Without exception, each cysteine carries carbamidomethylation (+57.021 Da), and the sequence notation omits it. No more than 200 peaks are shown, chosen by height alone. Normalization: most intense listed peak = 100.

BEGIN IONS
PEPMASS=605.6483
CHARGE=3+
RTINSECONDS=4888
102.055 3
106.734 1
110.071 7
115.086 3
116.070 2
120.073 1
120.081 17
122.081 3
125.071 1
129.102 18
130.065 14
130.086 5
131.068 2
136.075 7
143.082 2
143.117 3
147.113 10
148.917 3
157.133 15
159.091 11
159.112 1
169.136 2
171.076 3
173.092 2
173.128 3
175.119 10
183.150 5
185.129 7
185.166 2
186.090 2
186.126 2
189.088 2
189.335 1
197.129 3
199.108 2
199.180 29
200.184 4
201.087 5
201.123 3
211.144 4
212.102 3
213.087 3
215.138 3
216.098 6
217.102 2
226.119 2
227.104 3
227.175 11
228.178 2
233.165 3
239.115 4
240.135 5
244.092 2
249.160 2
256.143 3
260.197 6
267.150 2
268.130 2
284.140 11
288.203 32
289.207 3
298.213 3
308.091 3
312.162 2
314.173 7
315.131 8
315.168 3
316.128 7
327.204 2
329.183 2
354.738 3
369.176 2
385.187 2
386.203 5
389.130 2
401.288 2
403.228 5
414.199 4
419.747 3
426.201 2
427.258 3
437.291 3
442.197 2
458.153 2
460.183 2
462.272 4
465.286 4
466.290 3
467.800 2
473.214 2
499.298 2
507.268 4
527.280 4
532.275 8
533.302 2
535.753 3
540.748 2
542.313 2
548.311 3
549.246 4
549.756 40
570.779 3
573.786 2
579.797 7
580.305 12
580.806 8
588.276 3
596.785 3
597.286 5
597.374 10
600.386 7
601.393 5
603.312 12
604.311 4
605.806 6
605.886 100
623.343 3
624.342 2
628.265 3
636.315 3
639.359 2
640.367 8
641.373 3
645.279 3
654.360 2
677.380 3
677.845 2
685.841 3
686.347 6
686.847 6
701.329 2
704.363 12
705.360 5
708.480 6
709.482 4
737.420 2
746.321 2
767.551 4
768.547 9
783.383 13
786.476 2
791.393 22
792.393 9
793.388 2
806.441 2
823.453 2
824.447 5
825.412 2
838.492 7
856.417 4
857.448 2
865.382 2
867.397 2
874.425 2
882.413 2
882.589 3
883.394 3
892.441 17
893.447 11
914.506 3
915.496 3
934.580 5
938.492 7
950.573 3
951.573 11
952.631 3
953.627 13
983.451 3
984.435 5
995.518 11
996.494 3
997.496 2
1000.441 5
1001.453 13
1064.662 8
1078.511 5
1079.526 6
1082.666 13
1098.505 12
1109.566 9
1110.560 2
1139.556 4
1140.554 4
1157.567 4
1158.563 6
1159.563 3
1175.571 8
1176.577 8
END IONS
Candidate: LLAENVPWTSTAEDIR (prob. 0.99)
Modifications: none
Calculated monoisotopic mass: 1813.9210 Da
Cleavages seen: 13 of 15
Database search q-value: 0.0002
Protein: RRM domain-containing protein (KIW84_051668, A0A9D4WMP7)
Position in protein: 98-113
Neutral mass: 1813.923 Da
Order not fixed by the main ion series: N5-V6
Marked peaks: 102.055 immonium E | 159.091 immonium W | 175.119 y1 | 199.180 a2 | 200.184 a2 13C | 227.175 b2 | 228.178 b2 13C | 288.203 y2 | 289.207 y2 13C | 298.213 b3 | 314.173 int. LAE | 315.131 int. AEN | 385.187 int. PWT | 386.203 y3-NH3 | 403.228 y3 | 414.199 int. AENV | 427.258 b4 | 532.275 y4 | 603.312 y5 | 604.311 y5 13C | 623.343 b6-NH3 | 624.342 b6-NH3 13C | 640.367 b6 | 641.373 b6 13C | 685.841 y12-H2O++ | 686.347 y6-H2O | 704.363 y6 | 705.360 y6 13C | 737.420 b7 | 791.393 y7 | 792.393 y7 13C | 874.425 y8-H2O | 892.441 y8 | 893.447 y8 13C | 1078.511 y9 | 1157.567 y10-H2O | 1158.563 y10-NH3 | 1159.563 y10-NH3 13C | 1175.571 y10 | 1176.577 y10 13C

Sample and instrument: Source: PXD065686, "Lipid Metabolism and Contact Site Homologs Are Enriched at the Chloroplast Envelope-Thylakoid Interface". The biological material was derived from Lathyrus oleraceus. Sample conditions: material: chloroplast membrane fraction; extract: sucrose gradient membrane fraction, in-gel tryptic digest. The digestion used trypsin. Spectrometer: Orbitrap Eclipse.